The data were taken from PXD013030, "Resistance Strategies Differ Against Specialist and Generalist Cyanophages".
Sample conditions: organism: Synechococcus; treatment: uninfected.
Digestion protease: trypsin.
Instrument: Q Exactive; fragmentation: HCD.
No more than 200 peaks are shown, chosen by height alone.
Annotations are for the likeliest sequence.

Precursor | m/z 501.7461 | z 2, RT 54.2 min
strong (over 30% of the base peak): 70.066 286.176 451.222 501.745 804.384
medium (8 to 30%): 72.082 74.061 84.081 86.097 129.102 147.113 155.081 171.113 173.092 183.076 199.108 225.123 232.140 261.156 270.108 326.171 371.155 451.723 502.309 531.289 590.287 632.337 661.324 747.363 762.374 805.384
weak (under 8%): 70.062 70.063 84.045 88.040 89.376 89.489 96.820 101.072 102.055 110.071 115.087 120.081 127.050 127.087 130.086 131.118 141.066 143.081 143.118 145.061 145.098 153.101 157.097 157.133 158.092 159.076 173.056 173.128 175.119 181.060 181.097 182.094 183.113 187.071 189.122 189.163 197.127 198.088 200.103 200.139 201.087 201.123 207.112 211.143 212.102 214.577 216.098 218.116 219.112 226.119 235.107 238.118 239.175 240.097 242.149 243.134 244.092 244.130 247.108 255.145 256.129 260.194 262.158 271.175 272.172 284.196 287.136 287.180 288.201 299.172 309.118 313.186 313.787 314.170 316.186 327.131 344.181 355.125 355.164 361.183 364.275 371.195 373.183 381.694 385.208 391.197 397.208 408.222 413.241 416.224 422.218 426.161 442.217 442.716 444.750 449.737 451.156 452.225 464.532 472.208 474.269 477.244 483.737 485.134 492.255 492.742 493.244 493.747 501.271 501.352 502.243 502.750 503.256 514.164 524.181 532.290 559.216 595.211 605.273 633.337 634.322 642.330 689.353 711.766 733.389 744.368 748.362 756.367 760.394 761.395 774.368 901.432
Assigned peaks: 175.119: y1 +R, 232.140: y2 +G, 361.183: y3 +E, 474.269: y4 +L, 531.289: y5 +G, 632.337: y6 +T, 747.363: y7 +D, 804.384: y8 +G, 901.432: y9 +P, 451.222: y9++, 199.108: b2 +TP, 256.129: b3 +G, 371.155: b4 +D, 472.208: b5 +T, 158.092: y1-NH3, 442.217: y9-H2O++, 181.097: b2-H2O, 238.118: b3-H2O, 74.061: a1, 171.113: a2, 492.742: prec-H2O++, 501.745: prec++, 127.087: internal PG-CO, 141.066: internal TG-H2O, 145.061: internal GD-CO, 155.081: internal PG, 159.076: internal TG, 173.056: internal GD, 187.071: internal EG, 225.123: internal LE-H2O, 243.134: internal LE, 270.108: internal PGD, 70.066: imm(P), 84.045: imm(E-H2O), 86.097: imm(L/I), 88.040: imm(D), 102.055: imm(E), 442.716: y9-H2O++ M+1, 451.723: y9++ M+1, 452.225: y9++ M+2, 493.244: prec-H2O++ M+1, 493.747: prec-H2O++ M+2, 502.243: prec++ M+1, 502.750: prec++ M+2, 503.256: prec++ M+3, 532.290: y5 M+1, 633.337: y6 M+1, 748.362: y7 M+1, 805.384: y8 M+1
Best match: TPGDTGLEGR, 99%
Mods: none | Precursor error: -0.1 ppm | Explained intensity: 56% | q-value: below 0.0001 | Order not shown by the fragments: none